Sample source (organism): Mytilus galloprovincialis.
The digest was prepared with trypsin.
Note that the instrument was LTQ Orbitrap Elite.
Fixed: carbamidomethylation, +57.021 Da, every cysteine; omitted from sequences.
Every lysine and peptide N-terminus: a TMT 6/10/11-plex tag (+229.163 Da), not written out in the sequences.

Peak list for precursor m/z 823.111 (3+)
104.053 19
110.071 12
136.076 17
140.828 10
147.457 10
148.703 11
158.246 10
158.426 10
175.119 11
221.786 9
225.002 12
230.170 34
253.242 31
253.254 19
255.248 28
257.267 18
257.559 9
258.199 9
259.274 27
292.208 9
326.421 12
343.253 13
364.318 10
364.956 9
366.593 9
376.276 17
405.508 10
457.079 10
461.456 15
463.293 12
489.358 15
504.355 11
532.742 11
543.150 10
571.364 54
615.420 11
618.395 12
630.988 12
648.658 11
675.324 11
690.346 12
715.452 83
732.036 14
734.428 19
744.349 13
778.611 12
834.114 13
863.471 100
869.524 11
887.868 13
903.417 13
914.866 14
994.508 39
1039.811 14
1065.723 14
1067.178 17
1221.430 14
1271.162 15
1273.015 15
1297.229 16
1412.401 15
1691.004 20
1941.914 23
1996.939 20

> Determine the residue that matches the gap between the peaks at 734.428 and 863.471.
The two peaks differ by 129.043; this matches glutamate (E), residue mass 129.043.

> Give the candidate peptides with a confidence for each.
LIDYEMQLLDAAM[Oxidation]PELK, probability 98%

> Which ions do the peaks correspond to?
- M immonium, 104.053
- Y immonium, 136.076
- cleaved tag, 230.170
- b1, 343.253
- y1, 376.276
- y2, 489.358
- b3, 571.364
- y3, 618.395
- y4, 715.452
- b4, 734.428
- b5, 863.471
- y6-CH4SO, 869.524
- b6, 994.508

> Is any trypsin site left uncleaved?
The peptide contains none.

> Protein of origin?
Malate dehydrogenase (MGAL_10B042068, A0A8B6C2Y2), residues 312 to 328.

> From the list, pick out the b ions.
b1, b3, b4, b5 and b6.